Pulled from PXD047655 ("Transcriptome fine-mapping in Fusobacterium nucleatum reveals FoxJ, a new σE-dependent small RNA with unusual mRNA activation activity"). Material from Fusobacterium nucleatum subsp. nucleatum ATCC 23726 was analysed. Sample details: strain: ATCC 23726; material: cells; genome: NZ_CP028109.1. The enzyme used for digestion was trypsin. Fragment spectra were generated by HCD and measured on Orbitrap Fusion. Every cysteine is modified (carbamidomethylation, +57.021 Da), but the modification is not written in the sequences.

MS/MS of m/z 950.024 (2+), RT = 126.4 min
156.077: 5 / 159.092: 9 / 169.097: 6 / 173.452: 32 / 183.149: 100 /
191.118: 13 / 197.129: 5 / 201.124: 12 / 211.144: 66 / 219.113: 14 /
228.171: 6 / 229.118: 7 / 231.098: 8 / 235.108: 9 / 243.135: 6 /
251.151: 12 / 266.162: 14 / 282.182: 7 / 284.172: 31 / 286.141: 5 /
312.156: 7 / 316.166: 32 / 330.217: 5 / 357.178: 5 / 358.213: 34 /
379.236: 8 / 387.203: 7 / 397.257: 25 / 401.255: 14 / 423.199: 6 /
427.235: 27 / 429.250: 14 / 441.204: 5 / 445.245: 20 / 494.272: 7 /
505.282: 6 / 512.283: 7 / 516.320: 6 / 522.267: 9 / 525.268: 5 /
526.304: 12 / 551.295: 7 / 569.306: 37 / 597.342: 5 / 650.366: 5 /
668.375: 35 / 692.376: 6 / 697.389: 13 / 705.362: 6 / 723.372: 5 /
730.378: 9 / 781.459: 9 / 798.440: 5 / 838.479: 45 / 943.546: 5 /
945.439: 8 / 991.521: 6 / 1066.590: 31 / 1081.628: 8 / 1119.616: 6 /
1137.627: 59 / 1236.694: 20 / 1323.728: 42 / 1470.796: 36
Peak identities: 169.097: AP internal, 183.149: PI-CO internal, 191.118: a_2, 201.124: DL-CO internal, 211.144: PI internal, 219.113: b_2, 229.118: DL internal, 235.108: FS internal, 251.151: LH internal, 266.162: y_2-H2O, 282.182: API internal, 284.172: y_2, 286.141: VAD internal, 316.166: b_3, 357.178: ADLG internal, 358.213: PIF internal, 397.257: y_3, 401.255: a_4, 423.199: GDLH internal, 429.250: b_4, 445.245: PIFS internal, 494.272: y_4-H2O, 512.283: y_4, 551.295: y_5-H2O, 569.306: y_5, 650.366: y_6-H2O, 668.375: y_6, 781.459: y_7, 838.479: y_8, 1066.590: y_10, 1119.616: y_11-H2O, 1137.627: y_11, 1236.694: y_12, 1323.728: y_13, 1470.796: y_14
Best candidate: FAPIFSVADLGIVGDLHK - very high
Modifications: none | Elemental formula: C90H139N21O24 | Monoisotopic mass: 1898.0302 Da | Explained intensity: 76% | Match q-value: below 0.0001 | Protein: Electron transfer flavoprotein FAD-binding domain protein (etfA, D5RDU7) | Residues: 358-375